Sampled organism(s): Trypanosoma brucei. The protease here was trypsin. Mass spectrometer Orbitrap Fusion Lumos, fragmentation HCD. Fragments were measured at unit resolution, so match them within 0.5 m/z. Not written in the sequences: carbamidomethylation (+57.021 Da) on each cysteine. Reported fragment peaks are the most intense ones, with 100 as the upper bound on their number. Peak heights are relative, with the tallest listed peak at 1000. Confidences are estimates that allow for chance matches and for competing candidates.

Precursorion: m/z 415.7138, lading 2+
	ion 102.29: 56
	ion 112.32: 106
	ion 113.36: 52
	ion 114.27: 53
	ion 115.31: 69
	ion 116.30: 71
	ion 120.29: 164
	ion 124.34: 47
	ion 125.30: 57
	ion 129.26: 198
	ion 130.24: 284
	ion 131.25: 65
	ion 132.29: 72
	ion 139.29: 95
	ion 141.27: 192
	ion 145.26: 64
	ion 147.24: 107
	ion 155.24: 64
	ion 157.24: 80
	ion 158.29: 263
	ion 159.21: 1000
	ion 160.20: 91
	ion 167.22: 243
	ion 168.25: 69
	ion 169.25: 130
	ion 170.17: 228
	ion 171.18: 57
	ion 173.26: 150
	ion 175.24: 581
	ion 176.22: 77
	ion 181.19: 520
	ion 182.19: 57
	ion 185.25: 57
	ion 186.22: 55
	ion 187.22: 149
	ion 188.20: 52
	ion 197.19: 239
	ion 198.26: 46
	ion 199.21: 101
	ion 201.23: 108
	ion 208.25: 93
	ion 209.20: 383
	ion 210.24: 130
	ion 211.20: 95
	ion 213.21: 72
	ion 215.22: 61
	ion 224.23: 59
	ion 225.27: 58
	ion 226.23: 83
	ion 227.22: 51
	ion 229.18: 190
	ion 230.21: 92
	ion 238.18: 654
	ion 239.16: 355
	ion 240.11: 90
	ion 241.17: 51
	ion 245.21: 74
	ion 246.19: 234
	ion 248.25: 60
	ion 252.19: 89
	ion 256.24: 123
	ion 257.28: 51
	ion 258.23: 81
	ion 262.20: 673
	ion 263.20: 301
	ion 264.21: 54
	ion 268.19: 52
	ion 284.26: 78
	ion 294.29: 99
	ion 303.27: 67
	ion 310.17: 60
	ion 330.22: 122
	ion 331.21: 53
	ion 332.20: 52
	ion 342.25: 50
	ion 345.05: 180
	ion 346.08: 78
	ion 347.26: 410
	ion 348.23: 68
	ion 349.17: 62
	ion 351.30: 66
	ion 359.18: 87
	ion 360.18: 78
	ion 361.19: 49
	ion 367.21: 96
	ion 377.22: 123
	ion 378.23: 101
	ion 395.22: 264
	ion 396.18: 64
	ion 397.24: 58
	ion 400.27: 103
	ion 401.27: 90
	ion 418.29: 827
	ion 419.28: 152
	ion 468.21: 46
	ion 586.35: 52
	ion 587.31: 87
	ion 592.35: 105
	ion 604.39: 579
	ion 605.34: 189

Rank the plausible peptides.
EPWATAR (prob. 0.99)

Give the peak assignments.
159.21 [Imm-W]; 175.24 [y1]; 199.21 [a2]; 209.20 [b2-H2O]; 229.18 [y2-NH3]; 246.19 [y2]; 330.22 [y3-NH3]; 347.26 [y3]; 395.22 [b3-H2O]; 396.18 [b3-H2O isotope]; 400.27 [y4-H2O]; 418.29 [y4]; 419.28 [y4 isotope]; 586.35 [y5-H2O]; 587.31 [y5-NH3]; 604.39 [y5]; 605.34 [y5 isotope]

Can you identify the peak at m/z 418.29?
mz=418.29; ion=y4; description=the last 4 residues (ATAR), charge 1+

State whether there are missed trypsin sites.
None.

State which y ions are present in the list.
y1, y2, y3, y4 and y5.